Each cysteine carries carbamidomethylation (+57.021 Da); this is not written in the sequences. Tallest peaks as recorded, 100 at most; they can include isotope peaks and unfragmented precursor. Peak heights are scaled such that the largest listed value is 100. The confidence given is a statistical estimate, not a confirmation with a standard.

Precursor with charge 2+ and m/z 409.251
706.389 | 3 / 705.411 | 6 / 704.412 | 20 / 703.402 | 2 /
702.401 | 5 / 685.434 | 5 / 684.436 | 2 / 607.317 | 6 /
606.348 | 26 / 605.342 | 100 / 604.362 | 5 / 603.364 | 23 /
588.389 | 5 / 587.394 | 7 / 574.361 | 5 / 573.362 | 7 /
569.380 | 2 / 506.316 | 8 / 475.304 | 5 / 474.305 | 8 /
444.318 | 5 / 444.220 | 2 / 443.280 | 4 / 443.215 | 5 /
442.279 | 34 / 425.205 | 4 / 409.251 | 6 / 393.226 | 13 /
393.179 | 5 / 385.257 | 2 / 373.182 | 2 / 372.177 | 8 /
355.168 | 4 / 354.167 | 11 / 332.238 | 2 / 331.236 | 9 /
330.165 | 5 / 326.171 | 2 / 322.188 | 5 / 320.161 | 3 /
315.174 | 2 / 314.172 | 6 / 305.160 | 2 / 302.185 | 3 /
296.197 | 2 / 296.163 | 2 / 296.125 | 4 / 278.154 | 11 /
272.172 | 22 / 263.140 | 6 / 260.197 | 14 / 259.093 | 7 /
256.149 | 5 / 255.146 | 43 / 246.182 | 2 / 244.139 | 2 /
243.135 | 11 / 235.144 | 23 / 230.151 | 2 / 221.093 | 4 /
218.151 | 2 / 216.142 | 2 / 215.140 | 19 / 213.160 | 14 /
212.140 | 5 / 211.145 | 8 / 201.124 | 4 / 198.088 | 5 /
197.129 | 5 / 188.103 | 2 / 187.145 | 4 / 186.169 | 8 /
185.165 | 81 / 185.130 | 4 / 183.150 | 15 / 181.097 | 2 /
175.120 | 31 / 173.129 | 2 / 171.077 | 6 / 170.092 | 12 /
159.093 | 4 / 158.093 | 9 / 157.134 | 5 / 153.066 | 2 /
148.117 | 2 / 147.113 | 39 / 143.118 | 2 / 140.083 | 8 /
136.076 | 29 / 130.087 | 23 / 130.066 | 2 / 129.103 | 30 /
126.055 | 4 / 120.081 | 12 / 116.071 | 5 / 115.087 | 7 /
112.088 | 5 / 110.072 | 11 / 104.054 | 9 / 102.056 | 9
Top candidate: IVYGIPR (very high, 99%)
Modified residues: none | Explained intensity: 50% | Backbone bonds with an ion: 6 of 6 | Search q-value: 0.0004 | Protein's organism: Neurospora crassa | Precursor neutral mass: 816.487 Da | Order not shown by the fragments: none
Fragment ions:
  175.120 y1 +R
  272.172 y2 +P
  385.257 y3 +I
  442.279 y4 +G
  605.342 y5 +Y
  704.412 y6 +V
  213.160 b2 +IV
  158.093 y1-NH3
  255.146 y2-NH3
  185.165 a2
  409.251 prec²⁺
  183.150 internal IP-CO
  211.145 internal IP
  221.093 internal YG
  235.144 internal VY-CO
  263.140 internal VY
  320.161 internal VYG
  112.088 immonium R-NH3
  136.076 immonium Y
  186.169 a2+i
  256.149 y2-NH3+i
  443.280 y4+i
  606.348 y5+i
  705.411 y6+i

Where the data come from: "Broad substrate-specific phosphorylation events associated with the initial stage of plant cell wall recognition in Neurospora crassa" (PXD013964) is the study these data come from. Source organism: Neurospora crassa. Sample details: strain: FGSC 2489; genotype: wild type; medium: Vogel's salts, pre-grown on 2% sucrose; treatment: cellobiose; dose: 0.5%; time: 2 minute. Protease: trypsin. Mass spectrometer used: Q Exactive.